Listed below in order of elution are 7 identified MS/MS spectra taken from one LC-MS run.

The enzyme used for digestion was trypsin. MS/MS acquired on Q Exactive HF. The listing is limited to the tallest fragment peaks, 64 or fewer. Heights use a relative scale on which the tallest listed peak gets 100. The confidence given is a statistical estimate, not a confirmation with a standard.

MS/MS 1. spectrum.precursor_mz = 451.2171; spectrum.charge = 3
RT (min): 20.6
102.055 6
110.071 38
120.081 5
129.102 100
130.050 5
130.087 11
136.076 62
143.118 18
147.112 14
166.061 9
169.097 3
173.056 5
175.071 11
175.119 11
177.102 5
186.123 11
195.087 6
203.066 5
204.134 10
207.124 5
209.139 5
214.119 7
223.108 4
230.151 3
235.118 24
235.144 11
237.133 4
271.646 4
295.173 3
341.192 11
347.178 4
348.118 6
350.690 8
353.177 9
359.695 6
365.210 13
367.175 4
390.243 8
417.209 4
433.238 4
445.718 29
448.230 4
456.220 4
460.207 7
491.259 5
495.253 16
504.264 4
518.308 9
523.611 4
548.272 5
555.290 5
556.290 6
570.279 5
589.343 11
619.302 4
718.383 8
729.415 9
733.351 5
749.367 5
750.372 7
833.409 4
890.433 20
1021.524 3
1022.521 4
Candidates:
#1 HREFYADAGSAK (prob. 90%)
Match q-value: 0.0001
Peak identities: imm. E = 102.055; imm. H = 110.071; imm. F = 120.081; y1-H2O = 129.102; y1-NH3 = 130.087; imm. Y = 136.076; y1 = 147.112; b5 2+ = 367.175; y5 = 433.238; y9-H2O 2+ = 456.220; b7 2+ = 460.207; y6 = 548.272; b4 = 570.279; y7 = 619.302; b5 = 733.351

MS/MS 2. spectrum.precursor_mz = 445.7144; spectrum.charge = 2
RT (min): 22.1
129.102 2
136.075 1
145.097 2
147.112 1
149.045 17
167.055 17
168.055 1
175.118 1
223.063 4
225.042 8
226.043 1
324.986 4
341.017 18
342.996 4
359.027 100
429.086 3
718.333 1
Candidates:
#1 TALDDEAR (prob. 90%)
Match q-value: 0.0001
Peak identities: a2 = 145.097; y1 = 175.118; y6 = 718.333

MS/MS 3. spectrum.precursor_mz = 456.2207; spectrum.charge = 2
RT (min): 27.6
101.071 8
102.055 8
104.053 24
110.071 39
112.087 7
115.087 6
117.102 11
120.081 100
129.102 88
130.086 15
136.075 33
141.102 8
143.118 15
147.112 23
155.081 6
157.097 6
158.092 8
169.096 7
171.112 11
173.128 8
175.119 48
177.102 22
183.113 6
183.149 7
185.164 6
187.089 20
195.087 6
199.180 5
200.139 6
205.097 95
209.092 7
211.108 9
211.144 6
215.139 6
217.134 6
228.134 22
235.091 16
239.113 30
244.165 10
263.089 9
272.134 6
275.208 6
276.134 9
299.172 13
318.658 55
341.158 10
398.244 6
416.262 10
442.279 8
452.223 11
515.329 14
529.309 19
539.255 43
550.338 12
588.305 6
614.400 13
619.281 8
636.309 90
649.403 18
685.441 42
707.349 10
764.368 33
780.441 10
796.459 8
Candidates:
#1 FGAPSYNR (prob. 99%)
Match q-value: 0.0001
Peak identities: imm. R-NH3 = 112.087; imm. F = 120.081; imm. Y = 136.075; int AP-CO = 141.102; y1-NH3 = 158.092; int AP = 169.096; y1 = 175.119; a2 = 177.102; b2 = 205.097; y2-NH3 = 272.134; b3 = 276.134; y5 2+ = 318.658; y3 = 452.223; y4 = 539.255; y5-NH3 = 619.281; y5 = 636.309; y6 = 707.349; y7 = 764.368
Another precursor seems to contribute: VQAVVAVAR (2+), giving b2 = 228.134; b3 = 299.172; y4 = 416.262; y5 = 515.329; y6 = 614.400

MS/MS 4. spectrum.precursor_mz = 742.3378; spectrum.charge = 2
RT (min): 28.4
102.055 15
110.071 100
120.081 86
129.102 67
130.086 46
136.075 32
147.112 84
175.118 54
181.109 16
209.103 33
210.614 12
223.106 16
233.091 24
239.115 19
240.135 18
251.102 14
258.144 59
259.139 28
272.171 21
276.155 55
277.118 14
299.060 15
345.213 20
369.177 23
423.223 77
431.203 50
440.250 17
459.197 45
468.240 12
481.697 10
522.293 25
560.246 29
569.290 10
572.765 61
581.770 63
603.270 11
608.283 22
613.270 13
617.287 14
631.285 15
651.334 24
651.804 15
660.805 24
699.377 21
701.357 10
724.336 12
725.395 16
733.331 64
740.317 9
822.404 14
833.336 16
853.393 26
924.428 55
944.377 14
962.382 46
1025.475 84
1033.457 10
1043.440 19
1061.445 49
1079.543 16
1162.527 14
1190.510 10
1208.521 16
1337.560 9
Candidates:
#1 YSAHTASDEVFEK (prob. 99%)
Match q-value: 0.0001
Peak identities: imm. E = 102.055; imm. H = 110.071; imm. F = 120.081; y1-H2O = 129.102; y1-NH3 = 130.086; imm. Y = 136.075; y1 = 147.112; int AH-CO = 181.109; int AH = 209.103; a2 = 223.106; b2-H2O = 233.091; int HT = 239.115; b2 = 251.102; y2-H2O = 258.144; y2 = 276.155; int FE = 277.118; y3 = 423.223; a4 = 431.203; b4 = 459.197; b9 2+ = 481.697; y4 = 522.293; b5 = 560.246; y10-H2O 2+ = 572.765; y10 2+ = 581.770; y11-H2O 2+ = 608.283; b6-H2O = 613.270; y11 2+ = 617.287; b6 = 631.285; y5 = 651.334; y12-H2O 2+ = 651.804; y12 2+ = 660.805; prec-H2O 2+ = 733.331; b8 = 833.336; y7 = 853.393; y8 = 924.428; b9-H2O = 944.377; b9 = 962.382; y9 = 1025.475; a10 = 1033.457; b10-H2O = 1043.440; b10 = 1061.445; y10 = 1162.527; b11-H2O = 1190.510; b11 = 1208.521; b12 = 1337.560

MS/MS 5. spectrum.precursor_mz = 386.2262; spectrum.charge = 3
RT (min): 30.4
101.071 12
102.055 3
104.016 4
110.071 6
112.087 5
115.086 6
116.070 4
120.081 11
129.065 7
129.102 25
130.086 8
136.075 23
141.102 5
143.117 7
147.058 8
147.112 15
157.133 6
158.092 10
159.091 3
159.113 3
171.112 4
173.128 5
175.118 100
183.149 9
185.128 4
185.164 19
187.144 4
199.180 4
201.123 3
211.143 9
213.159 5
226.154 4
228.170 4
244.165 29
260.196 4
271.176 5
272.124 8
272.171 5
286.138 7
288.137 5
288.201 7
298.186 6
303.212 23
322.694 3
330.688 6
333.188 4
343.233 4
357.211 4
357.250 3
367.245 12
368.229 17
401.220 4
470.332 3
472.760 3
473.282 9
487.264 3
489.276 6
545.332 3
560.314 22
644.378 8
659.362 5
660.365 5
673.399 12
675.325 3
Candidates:
#1 VLGDVIAADKR (prob. 99%)
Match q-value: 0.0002
Peak identities: imm. R-NH3 = 112.087; y1-NH3 = 158.092; y1 = 175.118; a2 = 185.164; b2 = 213.159; int GDV = 272.124; int LGD = 286.138; y2 = 303.212; y9 2+ = 472.760; y4 = 489.276; y5 = 560.314; y6 = 673.399

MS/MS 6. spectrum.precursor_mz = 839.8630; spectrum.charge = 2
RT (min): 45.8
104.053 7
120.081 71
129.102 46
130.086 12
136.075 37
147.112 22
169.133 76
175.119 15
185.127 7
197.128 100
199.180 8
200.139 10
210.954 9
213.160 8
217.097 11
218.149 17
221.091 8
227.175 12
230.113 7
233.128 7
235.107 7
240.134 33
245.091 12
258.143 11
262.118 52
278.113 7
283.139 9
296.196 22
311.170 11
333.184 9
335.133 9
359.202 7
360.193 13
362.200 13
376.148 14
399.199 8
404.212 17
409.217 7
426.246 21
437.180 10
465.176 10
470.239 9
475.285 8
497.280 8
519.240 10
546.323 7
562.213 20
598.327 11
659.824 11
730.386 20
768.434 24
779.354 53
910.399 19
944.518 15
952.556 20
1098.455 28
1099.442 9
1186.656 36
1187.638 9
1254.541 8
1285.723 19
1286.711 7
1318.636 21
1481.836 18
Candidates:
#1 FNYGVGMMPYDADAK (prob. 99%)
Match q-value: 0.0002
Peak identities: imm. M = 104.053; imm. F = 120.081; y1-H2O = 129.102; y1-NH3 = 130.086; imm. Y = 136.075; y1 = 147.112; y2-H2O = 200.139; y2 = 218.149; b2-NH3 = 245.091; b2 = 262.118; int NYG = 335.133; int PYD = 376.148; y4 = 404.212; b4-NH3 = 465.176; y5 = 519.240; int PYDAD = 562.213; y7 = 779.354; y8 = 910.399; y10 = 1098.455; y12 = 1254.541

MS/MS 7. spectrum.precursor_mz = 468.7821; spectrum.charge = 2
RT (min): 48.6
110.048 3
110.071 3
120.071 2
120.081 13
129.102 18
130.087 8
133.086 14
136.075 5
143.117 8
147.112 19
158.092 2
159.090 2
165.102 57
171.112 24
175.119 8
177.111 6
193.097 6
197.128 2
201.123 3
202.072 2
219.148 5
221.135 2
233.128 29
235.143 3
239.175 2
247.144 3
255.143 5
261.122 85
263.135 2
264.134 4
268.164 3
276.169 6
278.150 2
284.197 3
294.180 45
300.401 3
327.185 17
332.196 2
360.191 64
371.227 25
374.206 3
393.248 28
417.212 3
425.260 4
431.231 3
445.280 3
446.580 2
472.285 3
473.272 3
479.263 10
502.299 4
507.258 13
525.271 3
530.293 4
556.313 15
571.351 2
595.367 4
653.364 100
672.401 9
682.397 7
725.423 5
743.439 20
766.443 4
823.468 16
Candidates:
#1 LGIPYVFK (prob. 99%)
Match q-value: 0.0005
Peak identities: imm. F = 120.081; y1-H2O = 129.102; y1-NH3 = 130.087; imm. Y = 136.075; a2 = 143.117; y1 = 147.112; b2 = 171.112; int GIP = 268.164; y2-H2O = 276.169; b3 = 284.197; y2 = 294.180; y5 2+ = 327.185; int PYV = 360.191; int IPY = 374.206; y3 = 393.248; int GIPY = 431.231; int IPYV = 473.272; int PYVF = 507.258; y4 = 556.313; y5 = 653.364; y6 = 766.443; y7 = 823.468